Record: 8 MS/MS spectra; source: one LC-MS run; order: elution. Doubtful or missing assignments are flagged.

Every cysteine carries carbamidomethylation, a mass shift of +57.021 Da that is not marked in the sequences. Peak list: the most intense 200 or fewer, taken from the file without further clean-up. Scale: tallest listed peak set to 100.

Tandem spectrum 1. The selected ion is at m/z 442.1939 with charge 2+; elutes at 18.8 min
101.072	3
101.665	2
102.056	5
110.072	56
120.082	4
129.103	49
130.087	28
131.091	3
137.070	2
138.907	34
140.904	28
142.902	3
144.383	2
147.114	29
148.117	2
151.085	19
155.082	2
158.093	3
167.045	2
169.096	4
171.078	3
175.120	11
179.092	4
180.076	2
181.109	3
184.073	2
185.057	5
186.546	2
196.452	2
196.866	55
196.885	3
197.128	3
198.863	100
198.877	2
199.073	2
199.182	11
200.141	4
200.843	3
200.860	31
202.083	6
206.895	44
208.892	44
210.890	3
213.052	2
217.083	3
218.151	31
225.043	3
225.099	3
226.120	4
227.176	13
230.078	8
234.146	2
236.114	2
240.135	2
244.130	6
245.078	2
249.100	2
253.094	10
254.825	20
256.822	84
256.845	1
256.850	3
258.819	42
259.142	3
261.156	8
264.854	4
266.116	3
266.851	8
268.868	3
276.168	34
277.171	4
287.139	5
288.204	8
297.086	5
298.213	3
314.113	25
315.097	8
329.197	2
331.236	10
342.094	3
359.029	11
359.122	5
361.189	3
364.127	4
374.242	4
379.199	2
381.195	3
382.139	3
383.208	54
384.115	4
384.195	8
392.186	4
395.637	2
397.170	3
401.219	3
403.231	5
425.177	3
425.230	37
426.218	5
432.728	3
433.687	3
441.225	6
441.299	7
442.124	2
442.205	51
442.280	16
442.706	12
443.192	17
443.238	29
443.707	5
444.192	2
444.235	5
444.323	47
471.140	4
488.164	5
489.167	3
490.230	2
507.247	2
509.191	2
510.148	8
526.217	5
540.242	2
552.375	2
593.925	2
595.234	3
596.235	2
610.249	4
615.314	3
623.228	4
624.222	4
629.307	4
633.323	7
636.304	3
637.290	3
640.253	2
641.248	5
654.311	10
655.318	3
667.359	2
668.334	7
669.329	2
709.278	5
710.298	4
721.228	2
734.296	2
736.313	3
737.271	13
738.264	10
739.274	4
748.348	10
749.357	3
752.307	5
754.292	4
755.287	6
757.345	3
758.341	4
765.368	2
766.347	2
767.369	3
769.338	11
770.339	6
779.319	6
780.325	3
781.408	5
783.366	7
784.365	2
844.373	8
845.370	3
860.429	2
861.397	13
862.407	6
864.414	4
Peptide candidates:
1) NDEELNK with a sodium ion in place of a proton (+21.982 Da); the site is not settled | weak, 40%
Peaks accounted for: immonium E at 102.06 | y1-H2O at 129.10 | y1-NH3 at 130.09 | y1-NH3 iso1 at 131.09 | y1 at 147.11 | y1 iso1 at 148.12 | a2 at 202.08 | b2-NH3 at 213.05 | b2 at 230.08 | y2-NH3 at 244.13 | y2 at 261.16 | b3-NH3 at 342.09 | b3 at 359.12 | y3 at 374.24 | b4 at 510.15 | a5 at 595.23 | a5 iso1 at 596.24 | b5 at 623.23 | y5-H2O at 636.30 | y5-NH3 at 637.29 | y5 at 654.31 | y5 iso1 at 655.32 | a6 at 709.28 | b6 at 737.27 | y6-NH3 at 752.31 | y6 at 769.34 | y6 iso1 at 770.34

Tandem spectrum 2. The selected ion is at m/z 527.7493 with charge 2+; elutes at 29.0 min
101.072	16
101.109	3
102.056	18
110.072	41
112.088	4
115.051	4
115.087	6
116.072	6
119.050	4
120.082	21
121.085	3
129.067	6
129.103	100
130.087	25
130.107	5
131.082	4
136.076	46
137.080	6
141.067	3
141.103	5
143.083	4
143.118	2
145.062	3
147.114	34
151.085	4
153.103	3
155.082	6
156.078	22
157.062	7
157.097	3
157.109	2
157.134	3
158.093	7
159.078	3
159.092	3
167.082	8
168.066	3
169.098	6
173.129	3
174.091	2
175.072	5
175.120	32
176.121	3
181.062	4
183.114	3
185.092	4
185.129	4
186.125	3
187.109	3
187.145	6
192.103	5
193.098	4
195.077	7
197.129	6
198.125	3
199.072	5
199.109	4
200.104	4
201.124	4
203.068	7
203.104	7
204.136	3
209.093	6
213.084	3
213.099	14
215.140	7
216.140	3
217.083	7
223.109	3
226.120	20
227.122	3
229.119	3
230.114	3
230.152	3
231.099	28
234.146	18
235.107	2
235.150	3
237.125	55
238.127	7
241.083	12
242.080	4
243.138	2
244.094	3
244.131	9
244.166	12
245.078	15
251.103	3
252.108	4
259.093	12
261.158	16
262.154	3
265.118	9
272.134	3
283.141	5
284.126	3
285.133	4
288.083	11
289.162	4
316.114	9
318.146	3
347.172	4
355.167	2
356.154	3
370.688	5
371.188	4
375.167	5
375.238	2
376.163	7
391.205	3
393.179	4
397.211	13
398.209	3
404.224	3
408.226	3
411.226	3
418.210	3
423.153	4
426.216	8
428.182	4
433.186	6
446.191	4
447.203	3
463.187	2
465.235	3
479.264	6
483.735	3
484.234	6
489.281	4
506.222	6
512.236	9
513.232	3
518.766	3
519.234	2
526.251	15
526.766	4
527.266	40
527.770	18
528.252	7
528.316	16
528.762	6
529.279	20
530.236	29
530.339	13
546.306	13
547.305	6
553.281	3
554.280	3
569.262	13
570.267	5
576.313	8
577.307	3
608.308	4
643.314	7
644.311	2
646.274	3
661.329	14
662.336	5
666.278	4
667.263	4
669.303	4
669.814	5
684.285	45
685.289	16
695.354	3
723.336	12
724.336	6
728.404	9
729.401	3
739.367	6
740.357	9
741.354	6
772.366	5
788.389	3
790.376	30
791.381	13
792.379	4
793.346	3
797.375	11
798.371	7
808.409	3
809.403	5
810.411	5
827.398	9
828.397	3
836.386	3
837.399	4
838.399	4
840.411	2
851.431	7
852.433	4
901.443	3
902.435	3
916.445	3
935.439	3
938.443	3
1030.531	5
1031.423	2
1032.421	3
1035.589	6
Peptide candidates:
1) TYEN(+0.98)GNISR | moderate, 75%
Peaks accounted for: immonium E at 102.06 | immonium R-NH3 at 112.09 | immonium Y at 136.08 | immonium Y iso1 at 137.08 | y1-H2O at 157.11 | y1-NH3 at 158.09 | y1 at 175.12 | y1 iso1 at 176.12 | a2 at 237.13 | a2 iso1 at 238.13 | y2 at 262.15 | b2 at 265.12 | y3 at 375.24 | y4 at 489.28 | prec-NH3++ at 519.23 | y5 at 546.31 | y5 iso1 at 547.31 | y6-H2O at 643.31 | y6 at 661.33 | y6 iso1 at 662.34 | y7-H2O at 772.37 | y7 at 790.38 | y7 iso1 at 791.38 | y7 iso2 at 792.38 | b7 at 793.35 | y8-H2O at 935.44

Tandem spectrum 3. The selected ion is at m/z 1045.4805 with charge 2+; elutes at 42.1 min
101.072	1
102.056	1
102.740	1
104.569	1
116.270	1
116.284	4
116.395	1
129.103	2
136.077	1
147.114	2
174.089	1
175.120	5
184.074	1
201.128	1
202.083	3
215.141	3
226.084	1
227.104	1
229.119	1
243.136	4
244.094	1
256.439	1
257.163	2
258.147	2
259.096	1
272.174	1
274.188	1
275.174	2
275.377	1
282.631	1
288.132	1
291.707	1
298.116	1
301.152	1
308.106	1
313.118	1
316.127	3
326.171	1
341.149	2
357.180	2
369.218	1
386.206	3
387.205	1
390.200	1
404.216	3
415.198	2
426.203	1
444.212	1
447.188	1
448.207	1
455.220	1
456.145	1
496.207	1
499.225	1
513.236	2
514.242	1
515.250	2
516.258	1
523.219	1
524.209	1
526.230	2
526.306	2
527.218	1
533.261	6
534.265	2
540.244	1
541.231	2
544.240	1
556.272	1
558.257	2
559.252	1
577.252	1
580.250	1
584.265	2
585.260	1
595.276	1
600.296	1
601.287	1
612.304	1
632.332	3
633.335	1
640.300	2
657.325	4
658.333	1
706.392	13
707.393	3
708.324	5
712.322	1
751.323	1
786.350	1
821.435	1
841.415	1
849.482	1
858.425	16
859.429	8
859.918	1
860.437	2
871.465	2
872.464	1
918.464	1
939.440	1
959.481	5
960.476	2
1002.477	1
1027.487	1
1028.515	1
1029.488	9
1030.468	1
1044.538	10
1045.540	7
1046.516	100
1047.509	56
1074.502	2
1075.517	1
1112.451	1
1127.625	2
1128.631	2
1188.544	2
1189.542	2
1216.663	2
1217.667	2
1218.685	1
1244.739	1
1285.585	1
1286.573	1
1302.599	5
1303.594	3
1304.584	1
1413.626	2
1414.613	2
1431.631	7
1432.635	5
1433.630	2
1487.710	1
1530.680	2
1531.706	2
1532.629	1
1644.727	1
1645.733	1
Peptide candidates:
1) LENSNVENNDTPEVEEQK via the M+2 peak | very strong, 99%
Cleavages seen: 15 of 17
Residues the ladder does not order: L1-E2, P12-E13
Peaks accounted for: immonium Q at 101.07 | immonium E at 102.06 | y1-H2O at 129.10 | y1 at 147.11 | internal NS-CO at 174.09 | internal NS-H2O at 184.07 | internal NS at 202.08 | a2 at 215.14 | internal EN-H2O at 226.08 | internal PE at 227.10 | internal VE at 229.12 | b2 at 243.14 | internal EN at 244.09 | y2-H2O at 257.16 | y2-NH3 at 258.15 | internal EE at 259.10 | y2 at 275.17 | internal NSN-H2O at 298.12 | internal SNV at 301.15 | internal NSN at 316.13 | internal PEV at 326.17 | b3 at 357.18 | y3-H2O at 386.21 | y3 at 404.22 | internal NSNV at 415.20 | b4-H2O at 426.20 | b4 at 444.21 | internal PEVE at 455.22 | y4-H2O at 515.25 | y4-H2O iso1 at 516.26 | y4 at 533.26 | y4 iso1 at 534.27 | b5-H2O at 540.24 | b5-NH3 at 541.23 | b5 at 558.26 | internal PEVEE at 584.27 | y5 at 632.33 | y5 iso1 at 633.34 | b6-NH3 at 640.30 | b6 at 657.33 | b6 iso1 at 658.33 | internal PEVEEQ at 712.32 | y7 at 858.43 | y7 iso1 at 859.43 | y7 iso2 at 860.44 | y8 at 959.48 | y8 iso1 at 960.48 | y9 at 1074.50 | b10-NH3 at 1112.45 | y10 at 1188.54 | y10 iso1 at 1189.54 | y11 at 1302.60 | y11 iso1 at 1303.59 | y12-H2O at 1413.63 | y12-NH3 at 1414.61 | y12 at 1431.63 | y12 iso1 at 1432.64 | y12 iso2 at 1433.63 | y14 at 1644.73 | y14 iso1 at 1645.73

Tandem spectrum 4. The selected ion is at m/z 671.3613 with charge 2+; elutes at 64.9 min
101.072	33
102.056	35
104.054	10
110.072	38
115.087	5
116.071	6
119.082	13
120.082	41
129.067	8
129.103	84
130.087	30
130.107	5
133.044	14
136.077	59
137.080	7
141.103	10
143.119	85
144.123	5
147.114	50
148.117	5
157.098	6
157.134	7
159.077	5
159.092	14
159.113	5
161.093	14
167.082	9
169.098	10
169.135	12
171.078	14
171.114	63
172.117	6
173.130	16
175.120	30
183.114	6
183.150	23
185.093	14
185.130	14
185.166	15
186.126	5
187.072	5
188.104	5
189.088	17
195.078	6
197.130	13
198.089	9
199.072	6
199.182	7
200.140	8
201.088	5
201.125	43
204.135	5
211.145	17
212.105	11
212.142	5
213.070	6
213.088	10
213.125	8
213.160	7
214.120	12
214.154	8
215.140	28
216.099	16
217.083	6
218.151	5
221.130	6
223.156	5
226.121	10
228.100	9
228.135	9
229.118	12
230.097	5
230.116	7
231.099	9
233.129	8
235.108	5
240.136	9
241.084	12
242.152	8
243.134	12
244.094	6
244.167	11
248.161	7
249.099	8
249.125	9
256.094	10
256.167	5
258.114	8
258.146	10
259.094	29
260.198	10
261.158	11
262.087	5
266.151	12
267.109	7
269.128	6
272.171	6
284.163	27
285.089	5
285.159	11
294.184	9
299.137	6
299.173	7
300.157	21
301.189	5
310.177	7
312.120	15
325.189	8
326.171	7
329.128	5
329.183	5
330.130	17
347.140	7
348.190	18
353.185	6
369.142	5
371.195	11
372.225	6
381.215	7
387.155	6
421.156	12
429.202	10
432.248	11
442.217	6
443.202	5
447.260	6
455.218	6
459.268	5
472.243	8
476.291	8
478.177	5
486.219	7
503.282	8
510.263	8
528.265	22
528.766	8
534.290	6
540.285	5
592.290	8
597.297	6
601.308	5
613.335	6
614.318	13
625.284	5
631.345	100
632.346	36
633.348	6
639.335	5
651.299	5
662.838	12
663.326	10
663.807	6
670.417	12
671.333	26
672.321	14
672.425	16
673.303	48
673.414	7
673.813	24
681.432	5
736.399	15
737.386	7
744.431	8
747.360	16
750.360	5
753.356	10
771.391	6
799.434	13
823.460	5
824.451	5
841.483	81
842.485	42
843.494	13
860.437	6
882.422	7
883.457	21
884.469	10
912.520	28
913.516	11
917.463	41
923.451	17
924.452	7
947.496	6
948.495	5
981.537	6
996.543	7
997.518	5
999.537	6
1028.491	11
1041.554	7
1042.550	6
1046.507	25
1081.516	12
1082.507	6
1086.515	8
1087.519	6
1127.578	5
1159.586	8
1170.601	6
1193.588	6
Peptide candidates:
1) GIEEAPLPSVSNK via the M+1 peak | very strong, 99%
Cleavages seen: 11 of 12
Residues the ladder does not order: G1-I2
Peaks accounted for: immonium E at 102.06 | y1-H2O at 129.10 | y1-NH3 at 130.09 | y1-H2O iso1 at 130.11 | a2 at 143.12 | a2 iso1 at 144.12 | y1 at 147.11 | y1 iso1 at 148.12 | b2 at 171.11 | b2 iso1 at 172.12 | y2 at 261.16 | internal PSV-H2O at 266.15 | internal PSV at 284.16 | b3 at 300.16 | internal EEA-H2O at 312.12 | internal EEA at 330.13 | y3 at 348.19 | internal PSVS at 371.20 | b4 at 429.20 | y4 at 447.26 | y5 at 534.29 | b6 at 597.30 | y6-H2O at 613.34 | y6-NH3 at 614.32 | y6 at 631.35 | y6 iso1 at 632.35 | y6 iso2 at 633.35 | y7 at 744.43 | y8-NH3 at 824.45 | y8 at 841.48 | y8 iso1 at 842.49 | y8 iso2 at 843.49 | y9 at 912.52 | y9 iso1 at 913.52 | y10 at 1041.55 | y10 iso1 at 1042.55 | y11 at 1170.60

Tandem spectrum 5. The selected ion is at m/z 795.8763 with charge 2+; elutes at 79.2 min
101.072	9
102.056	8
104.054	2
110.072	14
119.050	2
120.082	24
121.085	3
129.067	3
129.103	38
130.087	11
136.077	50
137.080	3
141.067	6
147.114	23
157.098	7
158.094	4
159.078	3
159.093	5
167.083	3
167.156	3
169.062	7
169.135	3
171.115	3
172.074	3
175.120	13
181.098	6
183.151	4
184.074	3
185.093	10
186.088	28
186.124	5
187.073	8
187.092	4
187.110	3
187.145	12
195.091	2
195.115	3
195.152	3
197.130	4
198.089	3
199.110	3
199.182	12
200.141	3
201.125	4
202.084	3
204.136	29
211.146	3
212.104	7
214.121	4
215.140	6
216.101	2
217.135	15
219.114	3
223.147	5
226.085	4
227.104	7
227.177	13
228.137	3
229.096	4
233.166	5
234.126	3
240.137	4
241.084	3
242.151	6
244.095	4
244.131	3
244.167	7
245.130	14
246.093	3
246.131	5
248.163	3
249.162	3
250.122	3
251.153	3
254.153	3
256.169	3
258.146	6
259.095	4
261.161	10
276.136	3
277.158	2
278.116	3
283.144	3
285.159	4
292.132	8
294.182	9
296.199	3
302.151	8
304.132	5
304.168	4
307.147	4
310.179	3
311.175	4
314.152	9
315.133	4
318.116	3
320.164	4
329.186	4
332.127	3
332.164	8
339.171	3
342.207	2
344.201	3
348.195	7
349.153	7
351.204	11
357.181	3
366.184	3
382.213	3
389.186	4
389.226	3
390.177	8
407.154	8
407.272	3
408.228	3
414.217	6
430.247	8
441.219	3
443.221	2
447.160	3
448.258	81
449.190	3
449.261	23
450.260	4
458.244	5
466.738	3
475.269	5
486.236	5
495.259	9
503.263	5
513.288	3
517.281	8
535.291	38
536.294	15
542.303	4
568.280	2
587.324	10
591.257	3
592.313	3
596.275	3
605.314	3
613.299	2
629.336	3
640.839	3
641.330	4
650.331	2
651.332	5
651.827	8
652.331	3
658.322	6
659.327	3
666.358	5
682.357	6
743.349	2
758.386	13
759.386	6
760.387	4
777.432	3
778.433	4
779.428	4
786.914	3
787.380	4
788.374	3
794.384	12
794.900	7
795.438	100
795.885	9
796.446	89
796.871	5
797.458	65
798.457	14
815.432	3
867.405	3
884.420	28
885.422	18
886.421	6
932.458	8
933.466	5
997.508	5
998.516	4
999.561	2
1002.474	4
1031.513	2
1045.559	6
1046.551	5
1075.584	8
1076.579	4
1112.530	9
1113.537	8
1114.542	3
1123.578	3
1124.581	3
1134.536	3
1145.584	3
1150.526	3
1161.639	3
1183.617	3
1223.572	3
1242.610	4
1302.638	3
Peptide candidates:
1) ANYQDLPEYSNFK via the M+2 peak | very strong, 99%
Cleavages seen: 10 of 12
Residues the ladder does not order: A1-N2, P7-E8
Peaks accounted for: immonium Q at 101.07 | immonium E at 102.06 | immonium F at 120.08 | immonium F iso1 at 121.09 | y1-H2O at 129.10 | y1-NH3 at 130.09 | immonium Y at 136.08 | immonium Y iso1 at 137.08 | y1 at 147.11 | a2 at 158.09 | b2-NH3 at 169.06 | b2 at 186.09 | b2 iso1 at 187.09 | y2-NH3 at 277.16 | y2 at 294.18 | b3-NH3 at 332.13 | b3 at 349.15 | internal QDL at 357.18 | y3 at 408.23 | y4 at 495.26 | y5 at 658.32 | y5 iso1 at 659.33 | y7 at 884.42 | y7 iso1 at 885.42 | y7 iso2 at 886.42 | y8 at 997.51 | y8 iso1 at 998.52 | y9 at 1112.53 | y9 iso1 at 1113.54 | y9 iso2 at 1114.54 | y10-NH3 at 1223.57

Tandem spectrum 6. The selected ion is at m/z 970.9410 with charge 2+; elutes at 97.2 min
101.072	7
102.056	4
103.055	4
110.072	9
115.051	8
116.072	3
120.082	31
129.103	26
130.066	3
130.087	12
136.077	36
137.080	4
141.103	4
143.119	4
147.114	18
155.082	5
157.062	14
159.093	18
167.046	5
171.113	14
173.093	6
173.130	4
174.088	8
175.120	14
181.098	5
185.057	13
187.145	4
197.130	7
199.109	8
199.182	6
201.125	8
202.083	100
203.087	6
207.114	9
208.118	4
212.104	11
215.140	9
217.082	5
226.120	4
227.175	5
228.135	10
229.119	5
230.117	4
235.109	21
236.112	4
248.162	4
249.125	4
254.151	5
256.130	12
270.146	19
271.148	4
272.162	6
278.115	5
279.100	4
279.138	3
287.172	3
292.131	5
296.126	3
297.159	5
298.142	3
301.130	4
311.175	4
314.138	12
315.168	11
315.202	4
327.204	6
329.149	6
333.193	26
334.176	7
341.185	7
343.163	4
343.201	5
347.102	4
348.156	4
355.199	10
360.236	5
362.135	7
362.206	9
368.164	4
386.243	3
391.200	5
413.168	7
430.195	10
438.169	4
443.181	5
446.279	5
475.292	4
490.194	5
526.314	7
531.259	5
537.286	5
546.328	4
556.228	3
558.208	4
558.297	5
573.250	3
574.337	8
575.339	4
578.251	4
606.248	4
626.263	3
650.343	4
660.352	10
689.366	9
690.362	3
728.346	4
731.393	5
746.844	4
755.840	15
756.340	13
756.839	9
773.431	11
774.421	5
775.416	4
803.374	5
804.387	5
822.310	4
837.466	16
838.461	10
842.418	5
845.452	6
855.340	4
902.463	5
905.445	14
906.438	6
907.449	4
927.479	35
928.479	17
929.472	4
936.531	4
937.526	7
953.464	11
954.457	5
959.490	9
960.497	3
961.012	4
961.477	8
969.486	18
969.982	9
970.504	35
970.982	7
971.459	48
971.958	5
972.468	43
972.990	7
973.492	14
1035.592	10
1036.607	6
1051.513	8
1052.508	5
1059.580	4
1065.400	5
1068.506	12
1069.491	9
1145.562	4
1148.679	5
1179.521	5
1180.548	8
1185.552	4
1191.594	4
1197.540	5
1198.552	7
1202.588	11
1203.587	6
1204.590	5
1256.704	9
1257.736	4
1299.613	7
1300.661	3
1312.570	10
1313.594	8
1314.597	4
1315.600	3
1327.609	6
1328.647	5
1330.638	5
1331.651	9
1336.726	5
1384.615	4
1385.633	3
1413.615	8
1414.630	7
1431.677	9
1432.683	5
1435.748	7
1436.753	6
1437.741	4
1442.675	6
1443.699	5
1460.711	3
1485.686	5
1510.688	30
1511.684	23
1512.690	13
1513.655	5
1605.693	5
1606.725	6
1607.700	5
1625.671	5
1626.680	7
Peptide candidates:
1) SNLDPTDEYTDDQIWK via the M+1 peak | very strong, 99%
Cleavages seen: 14 of 15
Residues the ladder does not order: S1-N2
Peaks accounted for: immonium Q at 101.07 | immonium E at 102.06 | y1-H2O at 129.10 | y1-NH3 at 130.09 | immonium Y at 136.08 | immonium Y iso1 at 137.08 | y1 at 147.11 | immonium W at 159.09 | a2 at 174.09 | b2-NH3 at 185.06 | b2 at 202.08 | b2 iso1 at 203.09 | a3 at 287.17 | internal DPT-H2O at 296.13 | b3-H2O at 297.16 | b3-NH3 at 298.14 | internal DPT at 314.14 | b3 at 315.17 | y2 at 333.19 | internal NLD at 343.16 | b4-NH3 at 413.17 | b4 at 430.20 | internal PTDE at 443.18 | y3 at 446.28 | y4 at 574.34 | y4 iso1 at 575.34 | y5 at 689.37 | y12-H2O++ at 746.84 | y12++ at 755.84 | y12++ iso1 at 756.34 | y12++ iso2 at 756.84 | y6 at 804.39 | b8-NH3 at 855.34 | y7 at 905.45 | y8 at 1068.51 | y9-H2O at 1179.52 | y9 at 1197.54 | y9 iso1 at 1198.55 | y10 at 1312.57 | y11 at 1413.62 | y12 at 1510.69 | y12 iso1 at 1511.68 | y12 iso2 at 1512.69 | b14 at 1607.70

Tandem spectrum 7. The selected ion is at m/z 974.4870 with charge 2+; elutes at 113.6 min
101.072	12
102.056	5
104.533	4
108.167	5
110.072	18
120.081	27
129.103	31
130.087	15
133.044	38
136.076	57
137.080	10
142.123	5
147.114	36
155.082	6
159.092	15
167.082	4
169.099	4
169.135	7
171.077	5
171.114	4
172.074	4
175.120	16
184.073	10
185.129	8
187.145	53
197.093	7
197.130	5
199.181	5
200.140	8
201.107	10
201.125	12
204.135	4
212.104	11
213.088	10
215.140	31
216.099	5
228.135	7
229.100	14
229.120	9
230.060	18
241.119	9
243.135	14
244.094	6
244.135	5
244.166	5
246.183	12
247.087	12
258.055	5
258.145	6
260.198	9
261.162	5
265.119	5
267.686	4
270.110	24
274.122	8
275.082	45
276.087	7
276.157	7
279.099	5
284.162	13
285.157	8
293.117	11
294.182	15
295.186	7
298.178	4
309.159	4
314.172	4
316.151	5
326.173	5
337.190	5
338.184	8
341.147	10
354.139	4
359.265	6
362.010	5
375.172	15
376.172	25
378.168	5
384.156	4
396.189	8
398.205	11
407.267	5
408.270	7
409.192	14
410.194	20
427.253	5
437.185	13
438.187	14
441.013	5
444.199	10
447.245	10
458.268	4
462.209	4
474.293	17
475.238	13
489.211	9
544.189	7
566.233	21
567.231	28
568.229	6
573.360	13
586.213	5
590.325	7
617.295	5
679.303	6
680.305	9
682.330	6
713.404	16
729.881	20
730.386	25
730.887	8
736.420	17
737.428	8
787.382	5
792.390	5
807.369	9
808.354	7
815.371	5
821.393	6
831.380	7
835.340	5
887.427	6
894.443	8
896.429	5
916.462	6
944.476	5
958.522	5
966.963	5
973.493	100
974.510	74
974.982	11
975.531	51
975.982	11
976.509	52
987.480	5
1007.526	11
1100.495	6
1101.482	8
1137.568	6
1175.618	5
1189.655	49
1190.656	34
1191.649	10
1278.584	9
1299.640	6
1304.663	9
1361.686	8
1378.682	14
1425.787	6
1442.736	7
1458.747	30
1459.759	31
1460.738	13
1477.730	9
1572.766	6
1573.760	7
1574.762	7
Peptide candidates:
1) TICNPGDPNELYVDLVK via the M+1 peak | very strong, 99%
Cleavages seen: 12 of 16
Residues the ladder does not order: T1-I2, P8-L11
Peaks accounted for: immonium E at 102.06 | y1-H2O at 129.10 | y1-NH3 at 130.09 | immonium C(cam) at 133.04 | immonium Y at 136.08 | immonium Y iso1 at 137.08 | y1 at 147.11 | a2 at 187.15 | b2-H2O at 197.13 | b2 at 215.14 | y2 at 246.18 | internal PGD at 270.11 | internal PNE at 341.15 | y3 at 359.27 | b3 at 375.17 | internal YVD at 378.17 | internal VDLV at 427.25 | y4 at 474.29 | b4 at 489.21 | y5 at 573.36 | internal PNELY at 617.30 | y13++ at 729.88 | y13++ iso1 at 730.39 | y13++ iso2 at 730.89 | y6 at 736.42 | y6 iso1 at 737.43 | y10 at 1189.66 | y10 iso1 at 1190.66 | y11 at 1304.66 | y12 at 1361.69 | y13 at 1458.75 | y13 iso1 at 1459.76 | y14 at 1572.77 | y14 iso1 at 1573.76 | y14 iso2 at 1574.76

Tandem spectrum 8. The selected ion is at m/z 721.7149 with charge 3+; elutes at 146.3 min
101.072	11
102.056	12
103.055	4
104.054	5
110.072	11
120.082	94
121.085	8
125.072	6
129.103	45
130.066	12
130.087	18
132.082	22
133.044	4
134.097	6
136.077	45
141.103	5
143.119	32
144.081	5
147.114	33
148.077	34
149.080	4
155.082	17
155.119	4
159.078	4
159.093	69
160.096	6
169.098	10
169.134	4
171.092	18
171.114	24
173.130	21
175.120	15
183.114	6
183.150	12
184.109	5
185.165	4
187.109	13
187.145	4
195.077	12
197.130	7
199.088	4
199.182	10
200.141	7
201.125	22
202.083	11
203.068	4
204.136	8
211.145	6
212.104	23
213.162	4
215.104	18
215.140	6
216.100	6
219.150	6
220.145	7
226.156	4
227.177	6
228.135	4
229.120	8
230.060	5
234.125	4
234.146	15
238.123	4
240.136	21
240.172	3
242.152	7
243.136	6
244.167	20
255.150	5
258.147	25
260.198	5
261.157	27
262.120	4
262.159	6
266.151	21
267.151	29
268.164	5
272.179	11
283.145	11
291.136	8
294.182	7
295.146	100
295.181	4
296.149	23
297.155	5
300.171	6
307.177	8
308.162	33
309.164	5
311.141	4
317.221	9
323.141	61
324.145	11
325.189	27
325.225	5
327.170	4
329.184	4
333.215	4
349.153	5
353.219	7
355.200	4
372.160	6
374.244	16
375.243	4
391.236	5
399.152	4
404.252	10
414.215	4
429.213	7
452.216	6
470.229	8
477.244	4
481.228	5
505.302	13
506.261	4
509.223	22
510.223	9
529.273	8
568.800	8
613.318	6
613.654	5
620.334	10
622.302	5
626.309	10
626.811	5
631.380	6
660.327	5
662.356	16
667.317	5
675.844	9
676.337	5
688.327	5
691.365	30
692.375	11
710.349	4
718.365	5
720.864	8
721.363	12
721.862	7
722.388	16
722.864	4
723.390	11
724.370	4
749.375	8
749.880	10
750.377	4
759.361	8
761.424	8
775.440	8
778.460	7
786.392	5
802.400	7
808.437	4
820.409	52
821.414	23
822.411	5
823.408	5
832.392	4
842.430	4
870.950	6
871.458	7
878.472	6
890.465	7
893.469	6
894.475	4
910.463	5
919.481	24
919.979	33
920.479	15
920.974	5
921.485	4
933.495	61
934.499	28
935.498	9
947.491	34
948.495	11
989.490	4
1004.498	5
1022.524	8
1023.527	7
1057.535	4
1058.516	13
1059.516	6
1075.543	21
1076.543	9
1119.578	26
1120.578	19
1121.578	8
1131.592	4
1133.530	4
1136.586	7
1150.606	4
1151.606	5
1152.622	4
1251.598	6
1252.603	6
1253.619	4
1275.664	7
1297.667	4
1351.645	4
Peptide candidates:
1) NPLPGISDAFKEDFGSIIGGK via the M+1 peak | very strong, 99%
Cleavages seen: 10 of 20
Residues the ladder does not order: N1-P2, G5-K11, E12-F14, G15-S16
Peaks accounted for: immonium E at 102.06 | immonium F at 120.08 | immonium F iso1 at 121.09 | y1-H2O at 129.10 | y1-NH3 at 130.09 | y1 at 147.11 | a2 at 184.11 | y2-NH3 at 187.11 | b2-NH3 at 195.08 | y2 at 204.14 | b2 at 212.10 | internal IGG at 228.14 | internal GIS-H2O at 240.14 | y5++ at 244.17 | internal GIS at 258.15 | y3 at 261.16 | y3 iso1 at 262.16 | b3-H2O at 307.18 | b3-NH3 at 308.16 | b3-NH3 iso1 at 309.16 | b3 at 325.19 | internal PGIS at 355.20 | y4 at 374.24 | internal PGISD at 470.23 | y18+++ at 613.32 | y18+++ iso1 at 613.65 | y7 at 631.38 | b7-NH3 at 662.36 | y8-NH3 at 761.42 | y17++ at 870.95 | y17++ iso1 at 871.46 | y18-H2O++ at 910.46 | y18++ at 919.48 | y18++ iso1 at 919.98 | y18++ iso2 at 920.48 | y18++ iso3 at 920.97 | y10 at 1022.52 | y10 iso1 at 1023.53

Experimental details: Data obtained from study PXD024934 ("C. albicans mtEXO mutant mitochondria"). In terms of species, the sample is from Candida albicans. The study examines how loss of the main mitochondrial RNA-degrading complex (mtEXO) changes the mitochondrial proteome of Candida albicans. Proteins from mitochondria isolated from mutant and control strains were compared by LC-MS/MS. Recorded for this sample: material: isolated mitochondria; extract: FASP trypsin digest. The proteins were cleaved with trypsin. Fragmentation: HCD; instrument: LTQ Orbitrap Elite.